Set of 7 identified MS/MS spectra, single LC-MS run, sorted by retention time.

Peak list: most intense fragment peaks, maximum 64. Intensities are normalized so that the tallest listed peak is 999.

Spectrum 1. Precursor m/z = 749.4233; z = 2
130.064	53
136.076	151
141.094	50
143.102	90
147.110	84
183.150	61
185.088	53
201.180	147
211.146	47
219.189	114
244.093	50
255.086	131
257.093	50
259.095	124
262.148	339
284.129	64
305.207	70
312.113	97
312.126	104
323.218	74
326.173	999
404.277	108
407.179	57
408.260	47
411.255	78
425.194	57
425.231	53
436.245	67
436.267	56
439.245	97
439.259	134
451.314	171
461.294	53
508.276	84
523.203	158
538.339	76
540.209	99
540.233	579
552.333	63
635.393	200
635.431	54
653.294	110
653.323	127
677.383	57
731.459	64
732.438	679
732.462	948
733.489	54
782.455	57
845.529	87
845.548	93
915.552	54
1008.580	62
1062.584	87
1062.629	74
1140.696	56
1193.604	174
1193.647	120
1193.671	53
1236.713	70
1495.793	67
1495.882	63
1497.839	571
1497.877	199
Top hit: (itraq8)-MFQALIIDSR
Reliability: highly likely
Lower-ranked matches: nothing close
Modified residues: an iTRAQ 8-plex tag on the N-terminus | Formula: C60[13C]7H112N17[15N]O18S | Bond coverage: 3 of 9
Interpreted peaks:
130.064	53 none
136.076	151 none
141.094	50 none
143.102	90 none
147.110	84 none
183.150	61 none
185.088	53 none
201.180	147 none
211.146	47 none
219.189	114 none
244.093	50 none
255.086	131 none
257.093	50 none
259.095	124 none
262.148	339 y2
284.129	64 none
305.207	70 none
312.113	97 none
312.126	104 none
323.218	74 none
326.173	999 none
404.277	108 none
407.179	57 none
408.260	47 a1
411.255	78 none
425.194	57 none
425.231	53 none
436.245	67 b1
436.267	56 none
439.245	97 none
439.259	134 none
451.314	171 none
461.294	53 none
508.276	84 none
523.203	158 none
538.339	76 none
540.209	99 none
540.233	579 none
552.333	63 none
635.393	200 none
635.431	54 none
653.294	110 none
653.323	127 none
677.383	57 none
731.459	64 none
732.438	679 none
732.462	948 none
733.489	54 none
782.455	57 none
845.529	87 none
845.548	93 none
915.552	54 none
1008.580	62 b6
1062.584	87 y9
1062.629	74 none
1140.696	56 none
1193.604	174 none
1193.647	120 none
1193.671	53 none
1236.713	70 b8
1495.793	67 none
1495.882	63 none
1497.839	571 none
1497.877	199 none

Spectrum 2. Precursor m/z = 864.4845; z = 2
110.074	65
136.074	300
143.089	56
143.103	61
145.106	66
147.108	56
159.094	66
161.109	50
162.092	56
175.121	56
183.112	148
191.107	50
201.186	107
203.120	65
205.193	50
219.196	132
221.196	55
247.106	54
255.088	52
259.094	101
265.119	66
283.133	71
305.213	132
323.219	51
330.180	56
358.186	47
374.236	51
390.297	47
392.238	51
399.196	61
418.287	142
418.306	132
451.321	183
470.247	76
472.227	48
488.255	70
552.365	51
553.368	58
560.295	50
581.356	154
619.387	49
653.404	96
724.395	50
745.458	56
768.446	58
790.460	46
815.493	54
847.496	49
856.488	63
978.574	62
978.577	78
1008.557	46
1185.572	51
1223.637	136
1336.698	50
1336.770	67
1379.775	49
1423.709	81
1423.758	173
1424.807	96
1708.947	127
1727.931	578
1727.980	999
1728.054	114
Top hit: (itraq8)-SINTLFLTEMVR
Reliability: highly likely
Lower-ranked matches: nothing close
Modified residues: an iTRAQ 8-plex tag on the N-terminus | Formula: C70[13C]7H130N19[15N]O22S | Bond coverage: 4 of 11
Interpreted peaks:
110.074	65 none
136.074	300 none
143.089	56 none
143.103	61 none
145.106	66 none
147.108	56 none
159.094	66 none
161.109	50 none
162.092	56 none
175.121	56 y1
183.112	148 none
191.107	50 none
201.186	107 none
203.120	65 none
205.193	50 none
219.196	132 none
221.196	55 none
247.106	54 none
255.088	52 none
259.094	101 none
265.119	66 none
283.133	71 none
305.213	132 intact tag
323.219	51 none
330.180	56 none
358.186	47 none
374.236	51 none
390.297	47 none
392.238	51 b1
399.196	61 none
418.287	142 none
418.306	132 none
451.321	183 none
470.247	76 none
472.227	48 none
488.255	70 none
552.365	51 none
553.368	58 none
560.295	50 none
581.356	154 none
619.387	49 none
653.404	96 none
724.395	50 none
745.458	56 none
768.446	58 none
790.460	46 none
815.493	54 b5-H2O
847.496	49 none
856.488	63 none
978.574	62 none
978.577	78 none
1008.557	46 y8
1185.572	51 none
1223.637	136 y10
1336.698	50 none
1336.770	67 none
1379.775	49 none
1423.709	81 none
1423.758	173 none
1424.807	96 none
1708.947	127 none
1727.931	578 none
1727.980	999 none
1728.054	114 none

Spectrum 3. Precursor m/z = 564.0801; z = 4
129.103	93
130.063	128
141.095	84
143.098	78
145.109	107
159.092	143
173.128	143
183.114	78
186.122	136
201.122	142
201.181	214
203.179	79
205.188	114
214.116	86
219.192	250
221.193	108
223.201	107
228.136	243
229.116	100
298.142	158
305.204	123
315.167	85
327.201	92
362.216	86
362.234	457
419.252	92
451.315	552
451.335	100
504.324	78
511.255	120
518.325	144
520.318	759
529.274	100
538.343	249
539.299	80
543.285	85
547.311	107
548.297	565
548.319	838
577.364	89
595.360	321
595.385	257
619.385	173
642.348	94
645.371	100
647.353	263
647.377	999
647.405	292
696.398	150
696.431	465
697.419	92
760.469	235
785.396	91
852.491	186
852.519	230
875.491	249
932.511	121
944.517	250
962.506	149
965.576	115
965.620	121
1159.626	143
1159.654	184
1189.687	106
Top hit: (itraq8)-GWVIDSINVLGVTGSK(itraq8)
Reliability: almost certain
Lower-ranked matches: nothing close
Modified residues: an iTRAQ 8-plex tag on the N-terminus and an iTRAQ 8-plex tag on K16 | Formula: C88[13C]14H169N25[15N]2O29 | Bond coverage: 11 of 15
Interpreted peaks:
129.103	93 none
130.063	128 none
141.095	84 none
143.098	78 none
145.109	107 none
159.092	143 imm W
173.128	143 int. SI-CO
183.114	78 int. SI-H2O
186.122	136 none
201.122	142 int. SI
201.181	214 none
203.179	79 none
205.188	114 none
214.116	86 none
219.192	250 none
221.193	108 none
223.201	107 none
228.136	243 int. IN
229.116	100 int. ID
298.142	158 none
305.204	123 none
315.167	85 int. SIN
327.201	92 int. INV
362.216	86 none
362.234	457 b1
419.252	92 none
451.315	552 y1
451.335	100 none
504.324	78 none
511.255	120 none
518.325	144 none
520.318	759 a2
529.274	100 none
538.343	249 y2
539.299	80 none
543.285	85 none
547.311	107 none
548.297	565 none
548.319	838 b2
577.364	89 y3-H2O
595.360	321 none
595.385	257 none
619.385	173 a3
642.348	94 none
645.371	100 none
647.353	263 none
647.377	999 b3
647.405	292 none
696.398	150 none
696.431	465 y4
697.419	92 none
760.469	235 b4
785.396	91 none
852.491	186 none
852.519	230 y6
875.491	249 b5
932.511	121 none
944.517	250 b6-H2O
962.506	149 b6
965.576	115 y7
965.620	121 none
1159.626	143 none
1159.654	184 none
1189.687	106 none

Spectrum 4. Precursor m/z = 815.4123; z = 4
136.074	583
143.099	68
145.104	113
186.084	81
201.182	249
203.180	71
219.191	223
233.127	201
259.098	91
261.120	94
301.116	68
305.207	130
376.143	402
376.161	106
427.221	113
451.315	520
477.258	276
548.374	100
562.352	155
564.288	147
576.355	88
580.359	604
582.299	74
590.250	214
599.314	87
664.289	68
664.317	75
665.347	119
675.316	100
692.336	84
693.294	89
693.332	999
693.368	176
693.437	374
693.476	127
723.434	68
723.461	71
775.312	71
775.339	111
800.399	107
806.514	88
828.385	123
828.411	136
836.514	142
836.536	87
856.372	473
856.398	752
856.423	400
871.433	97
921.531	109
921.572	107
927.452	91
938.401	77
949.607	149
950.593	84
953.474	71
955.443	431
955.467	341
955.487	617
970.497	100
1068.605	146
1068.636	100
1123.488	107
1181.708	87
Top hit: (itraq8)-GDSEYVPYDVDGQYGQLFDIIEK(itraq8)
Reliability: almost certain
Lower-ranked matches: nothing close
Modified residues: an iTRAQ 8-plex tag on the N-terminus and an iTRAQ 8-plex tag on K23 | Formula: C134[13C]14H220N32[15N]2O48 | Bond coverage: 12 of 22
Interpreted peaks:
136.074	583 imm Y
143.099	68 none
145.104	113 none
186.084	81 none
201.182	249 none
203.180	71 none
219.191	223 none
233.127	201 int. PY-CO
259.098	91 none
261.120	94 int. PY
301.116	68 none
305.207	130 none
376.143	402 none
376.161	106 none
427.221	113 none
451.315	520 y1
477.258	276 b2
548.374	100 none
562.352	155 y2-H2O
564.288	147 b3
576.355	88 none
580.359	604 y2
582.299	74 none
590.250	214 none
599.314	87 none
664.289	68 none
664.317	75 none
665.347	119 none
675.316	100 b4-H2O
692.336	84 none
693.294	89 none
693.332	999 b4
693.368	176 none
693.437	374 y3
693.476	127 none
723.434	68 none
723.461	71 none
775.312	71 none
775.339	111 none
800.399	107 none
806.514	88 y4
828.385	123 none
828.411	136 none
836.514	142 none
836.536	87 none
856.372	473 none
856.398	752 b5
856.423	400 none
871.433	97 none
921.531	109 none
921.572	107 y5
927.452	91 none
938.401	77 none
949.607	149 none
950.593	84 none
953.474	71 none
955.443	431 none
955.467	341 b6
955.487	617 none
970.497	100 none
1068.605	146 none
1068.636	100 y6
1123.488	107 none
1181.708	87 y7
Looks chimeric with: (itraq8)-TVAFLLPSIEVVANSPPTER [z=3] - 599.314 [y5] | 723.434 [b4] | 836.514 [b5] | 970.497 [y9]

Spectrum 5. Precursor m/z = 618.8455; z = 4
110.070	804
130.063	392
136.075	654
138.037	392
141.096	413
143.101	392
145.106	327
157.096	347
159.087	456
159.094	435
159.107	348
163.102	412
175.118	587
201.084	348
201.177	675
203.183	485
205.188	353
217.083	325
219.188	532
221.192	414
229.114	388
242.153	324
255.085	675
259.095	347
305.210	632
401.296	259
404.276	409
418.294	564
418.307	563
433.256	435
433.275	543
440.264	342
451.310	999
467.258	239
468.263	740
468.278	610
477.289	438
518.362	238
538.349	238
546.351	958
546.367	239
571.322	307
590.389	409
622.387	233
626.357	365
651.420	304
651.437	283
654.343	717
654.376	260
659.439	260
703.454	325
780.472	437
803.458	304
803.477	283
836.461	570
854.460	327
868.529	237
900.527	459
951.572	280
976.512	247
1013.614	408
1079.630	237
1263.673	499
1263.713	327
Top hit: (itraq8)-YWLSVGAQPSEAVEHLLLR
Reliability: highly likely
Lower-ranked matches: nothing close
Modified residues: an iTRAQ 8-plex tag on the N-terminus | Formula: C107[13C]7H178N29[15N]O31 | Bond coverage: 8 of 18
Interpreted peaks:
110.070	804 imm H
130.063	392 none
136.075	654 imm Y
138.037	392 none
141.096	413 none
143.101	392 none
145.106	327 none
157.096	347 none
159.087	456 none
159.094	435 imm W
159.107	348 none
163.102	412 none
175.118	587 y1
201.084	348 none
201.177	675 none
203.183	485 none
205.188	353 none
217.083	325 none
219.188	532 none
221.192	414 none
229.114	388 none
242.153	324 none
255.085	675 none
259.095	347 none
305.210	632 none
401.296	259 none
404.276	409 none
418.294	564 none
418.307	563 none
433.256	435 none
433.275	543 none
440.264	342 none
451.310	999 none
467.258	239 none
468.263	740 none
468.278	610 b1
477.289	438 none
518.362	238 none
538.349	238 none
546.351	958 none
546.367	239 none
571.322	307 none
590.389	409 none
622.387	233 none
626.357	365 a2
651.420	304 none
651.437	283 y5
654.343	717 b2
654.376	260 none
659.439	260 none
703.454	325 none
780.472	437 y6
803.458	304 none
803.477	283 none
836.461	570 b4-H2O
854.460	327 b4
868.529	237 none
900.527	459 none
951.572	280 none
976.512	247 none
1013.614	408 none
1079.630	237 y9
1263.673	499 none
1263.713	327 y11

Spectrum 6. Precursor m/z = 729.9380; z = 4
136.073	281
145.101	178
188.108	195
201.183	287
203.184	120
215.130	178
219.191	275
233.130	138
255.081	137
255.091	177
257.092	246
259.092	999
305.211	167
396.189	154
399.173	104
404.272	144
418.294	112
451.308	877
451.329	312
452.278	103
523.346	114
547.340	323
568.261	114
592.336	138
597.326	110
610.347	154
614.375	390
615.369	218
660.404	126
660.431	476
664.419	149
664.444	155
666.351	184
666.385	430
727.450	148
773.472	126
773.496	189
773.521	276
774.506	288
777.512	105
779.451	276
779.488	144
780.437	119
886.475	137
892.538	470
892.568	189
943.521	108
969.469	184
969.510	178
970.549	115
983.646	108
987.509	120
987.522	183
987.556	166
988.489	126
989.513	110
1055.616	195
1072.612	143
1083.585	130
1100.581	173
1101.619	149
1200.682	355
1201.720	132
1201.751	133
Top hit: (itraq8)-LELLPLTDGIITLDSLQINVK(itraq8)
Reliability: highly likely
Lower-ranked matches: nothing close
Modified residues: an iTRAQ 8-plex tag on the N-terminus and an iTRAQ 8-plex tag on K21 | Formula: C119[13C]14H230N30[15N]2O39 | Bond coverage: 7 of 20
Interpreted peaks:
136.073	281 none
145.101	178 none
188.108	195 none
201.183	287 none
203.184	120 none
215.130	178 none
219.191	275 none
233.130	138 none
255.081	137 none
255.091	177 none
257.092	246 none
259.092	999 none
305.211	167 intact tag
396.189	154 none
399.173	104 none
404.272	144 none
418.294	112 b1
451.308	877 none
451.329	312 none
452.278	103 none
523.346	114 none
547.340	323 b2
568.261	114 none
592.336	138 none
597.326	110 none
610.347	154 none
614.375	390 none
615.369	218 none
660.404	126 none
660.431	476 b3
664.419	149 y3
664.444	155 none
666.351	184 none
666.385	430 none
727.450	148 none
773.472	126 none
773.496	189 b4
773.521	276 none
774.506	288 none
777.512	105 y4
779.451	276 none
779.488	144 none
780.437	119 none
886.475	137 none
892.538	470 none
892.568	189 none
943.521	108 none
969.469	184 none
969.510	178 none
970.549	115 none
983.646	108 b6
987.509	120 none
987.522	183 none
987.556	166 none
988.489	126 none
989.513	110 none
1055.616	195 none
1072.612	143 y17^2
1083.585	130 none
1100.581	173 none
1101.619	149 none
1200.682	355 none
1201.720	132 none
1201.751	133 none

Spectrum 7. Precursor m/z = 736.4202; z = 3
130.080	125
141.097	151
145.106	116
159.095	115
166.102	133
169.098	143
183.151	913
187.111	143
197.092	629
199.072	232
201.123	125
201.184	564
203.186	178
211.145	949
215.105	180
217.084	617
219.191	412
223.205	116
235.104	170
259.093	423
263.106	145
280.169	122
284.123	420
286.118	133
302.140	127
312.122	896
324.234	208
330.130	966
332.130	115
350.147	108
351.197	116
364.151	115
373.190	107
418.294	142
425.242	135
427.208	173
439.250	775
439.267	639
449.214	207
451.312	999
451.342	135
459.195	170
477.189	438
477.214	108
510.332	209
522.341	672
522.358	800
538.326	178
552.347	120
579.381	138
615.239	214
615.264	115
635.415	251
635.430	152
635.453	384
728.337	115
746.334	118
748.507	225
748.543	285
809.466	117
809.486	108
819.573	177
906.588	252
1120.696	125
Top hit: (ac)-ATDFSSIPLIDVSALLAK(itraq8)
Reliability: almost certain
Lower-ranked matches: nothing close
Modified residues: acetylation on the N-terminus and an iTRAQ 8-plex tag on K18 | Formula: C94[13C]7H167N22[15N]O31 | Bond coverage: 9 of 17
Interpreted peaks:
130.080	125 none
141.097	151 none
145.106	116 none
159.095	115 none
166.102	133 none
169.098	143 none
183.151	913 none
187.111	143 a2
197.092	629 b2-H2O
199.072	232 none
201.123	125 none
201.184	564 none
203.186	178 none
211.145	949 none
215.105	180 b2
217.084	617 none
219.191	412 none
223.205	116 none
235.104	170 none
259.093	423 none
263.106	145 none
280.169	122 none
284.123	420 none
286.118	133 none
302.140	127 a3
312.122	896 b3-H2O
324.234	208 none
330.130	966 b3
332.130	115 none
350.147	108 none
351.197	116 none
364.151	115 int. TDF
373.190	107 none
418.294	142 none
425.242	135 none
427.208	173 none
439.250	775 none
439.267	639 none
449.214	207 none
451.312	999 y1
451.342	135 none
459.195	170 b4-H2O
477.189	438 b4
477.214	108 none
510.332	209 none
522.341	672 none
522.358	800 y2
538.326	178 int. PLIDV
552.347	120 none
579.381	138 none
615.239	214 none
615.264	115 none
635.415	251 none
635.430	152 y3
635.453	384 none
728.337	115 none
746.334	118 b7-H2O
748.507	225 none
748.543	285 none
809.466	117 none
809.486	108 none
819.573	177 y5
906.588	252 y6
1120.696	125 y8

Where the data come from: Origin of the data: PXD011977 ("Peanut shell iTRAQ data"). The specimen is from Arachis hypogaea. Experimental condition: run type: fraction series; material: shell; extract: high-pH reversed-phase peptide fraction; itraq channels: mixed treatment conditions. Cleaved with trypsin. Mass spectrometer used: TripleTOF 5600.